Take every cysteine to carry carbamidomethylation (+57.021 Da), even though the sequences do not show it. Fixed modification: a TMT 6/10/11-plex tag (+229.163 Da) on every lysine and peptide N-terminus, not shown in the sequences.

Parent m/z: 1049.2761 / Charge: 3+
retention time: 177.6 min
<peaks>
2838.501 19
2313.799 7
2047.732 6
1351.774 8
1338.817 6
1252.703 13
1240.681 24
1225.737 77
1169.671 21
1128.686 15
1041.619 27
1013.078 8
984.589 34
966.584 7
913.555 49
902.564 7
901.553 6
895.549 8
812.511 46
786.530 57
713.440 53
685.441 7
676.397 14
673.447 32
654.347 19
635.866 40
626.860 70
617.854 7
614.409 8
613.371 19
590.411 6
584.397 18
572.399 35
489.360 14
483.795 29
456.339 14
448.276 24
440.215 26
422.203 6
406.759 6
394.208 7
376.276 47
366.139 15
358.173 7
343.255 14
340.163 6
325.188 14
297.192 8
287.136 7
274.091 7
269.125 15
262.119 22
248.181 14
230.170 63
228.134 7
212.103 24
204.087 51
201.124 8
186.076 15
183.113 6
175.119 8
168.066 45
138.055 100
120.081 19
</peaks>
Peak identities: y1 +K 376.28 | y2 +L 489.36 | y3 +T 590.41 | b1 +I 343.26 | b2 +L 456.34 | b3 +Q 584.40 | b4 +E 713.44 | b5 +V 812.51 | b6 +T 913.56 | b7 +A 984.59 | b8 +G 1041.62 | b9 +Q 1169.67 | y3-H2O 572.40 | y4-CH4SO 673.45 | y5-CH4SO 786.53 | y6-CH4SO 901.55 | y9-CH4SO 1128.69 | y10-CH4SO 1225.74 | y11-CH4SO 1338.82 | b6-H2O 895.55 | b7-H2O 966.58 | b10-H2O 1252.70 | b11-H2O 1351.77 | a4 685.44 | int. PGG 212.10 | int. GGL 228.13 | int. GQT-H2O 269.13 | int. GQT 287.14 | int. LPGG 325.19 | int. TAGQ 358.17 | int. PGGLD 440.22 | imm(F) 120.08 | whole tag 230.17 | y6-CH4SO M+1 902.56
Candidate peptides:
* ILQEVTAGQTVFNILPGGLDLM[Oxidation]TLK, probability 90%
PTMs: oxidation on M22 | Elemental formula: C137[13C]8H243N31[15N]2O41S | Monoisotopic mass: 3144.7874 Da | Precursor error: +6.1 ppm | Explained intensity: 57% | Bonds covered: 12 of 24 | Protein match: Platelet-activating factor acetylhydrolase 2, cytoplasmic (PAFAH2, Q99487) | Protein's organism: Homo sapiens | Precursor neutral mass: 3144.806 Da

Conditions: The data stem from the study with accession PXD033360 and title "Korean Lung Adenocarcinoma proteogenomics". The sample was sourced from Homo sapiens. Recorded for this sample: material: lung tissue; clinical group: never-smoker lung adenocarcinoma without EGFR or ALK alteration; extract: tryptic peptides, high-pH reversed-phase fraction, global proteome; fraction: 2. The digest was prepared with trypsin. Peptides were fragmented with HCD and the spectra were recorded on Q Exactive.